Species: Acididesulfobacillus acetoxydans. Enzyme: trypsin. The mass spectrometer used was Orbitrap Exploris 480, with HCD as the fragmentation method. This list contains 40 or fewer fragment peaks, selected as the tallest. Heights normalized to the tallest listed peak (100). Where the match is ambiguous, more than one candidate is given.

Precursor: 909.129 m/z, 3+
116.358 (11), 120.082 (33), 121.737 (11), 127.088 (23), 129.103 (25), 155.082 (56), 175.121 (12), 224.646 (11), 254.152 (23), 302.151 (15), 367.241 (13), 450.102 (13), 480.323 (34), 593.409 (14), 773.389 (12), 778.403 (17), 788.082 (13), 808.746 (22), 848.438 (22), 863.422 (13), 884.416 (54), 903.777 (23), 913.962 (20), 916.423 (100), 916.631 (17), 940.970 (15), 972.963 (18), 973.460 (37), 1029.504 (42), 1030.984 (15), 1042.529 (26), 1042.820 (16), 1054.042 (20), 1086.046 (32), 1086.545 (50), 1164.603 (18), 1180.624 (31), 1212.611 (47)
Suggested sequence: GPFPGVILIPHM[Oxidation]PGWDEFSRETAR (strong, 90%)
Calculated monoisotopic mass: 2724.3482 Da; Share of listed intensity explained: 70%; Taxon: Acididesulfobacillus acetoxydans; Precursor neutral mass: 2724.365 Da; Order not shown by the fragments: G1-P2, P4-V6, P10-A23
Matched peaks: 120.082 Imm-F; 127.088 a2; 155.082 b2; 175.121 y1; 254.152 PGV internal; 302.151 b3; 480.323 PGVIL internal; 593.409 PGVILI internal; 808.746 y21+++; 848.438 y7-H2O; 884.416 y15-CH4SO++; 916.423 y15++; 972.963 y16++; 973.460 y16++ iso1; 1029.504 y17++; 1054.042 y18-CH4SO++; 1086.046 y18++; 1086.545 y18++ iso1; 1180.624 y21-CH4SO++; 1212.611 y21++